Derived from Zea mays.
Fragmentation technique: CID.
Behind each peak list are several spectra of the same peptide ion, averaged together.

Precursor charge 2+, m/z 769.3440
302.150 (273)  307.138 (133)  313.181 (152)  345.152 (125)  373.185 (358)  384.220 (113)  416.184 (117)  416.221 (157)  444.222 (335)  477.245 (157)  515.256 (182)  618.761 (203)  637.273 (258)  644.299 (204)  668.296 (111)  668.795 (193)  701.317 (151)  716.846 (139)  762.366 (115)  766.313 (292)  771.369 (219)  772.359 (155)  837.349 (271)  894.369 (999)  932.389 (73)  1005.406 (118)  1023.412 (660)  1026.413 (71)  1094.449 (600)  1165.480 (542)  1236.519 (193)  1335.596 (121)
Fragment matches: [(302.15, "b(3)"), (307.14, "y(2)"), (313.18, "int(VAAA)"), (373.19, "b(4)"), (416.22, "a(5)"), (444.22, "b(5)"), (477.25, "y(4)"), (515.26, "b(6)"), (618.76, "y(12)++"), (637.27, "y(5)"), (644.30, "b(7)"), (668.30, "y(13)++"), (701.32, "b(8)"), (766.31, "y(6)"), (772.36, "b(9)"), (837.35, "y(7)"), (894.37, "y(8)"), (1005.41, "y(9)-H2O"), (1023.41, "y(9)"), (1094.45, "y(10)"), (1165.48, "y(11)"), (1236.52, "y(12)"), (1335.60, "y(13)")]
Candidate peptides:
- AMVAAAEGAEC[Carbamidomethyl]AVC[Carbamidomethyl]K (very strong, 99%)
Elemental formula: C61H104N18O22S3 | Calculated mass: 1536.6735 Da | Bonds covered: 11 of 14 | Order taken from the database: A1-M2, A12-V13, C14-K15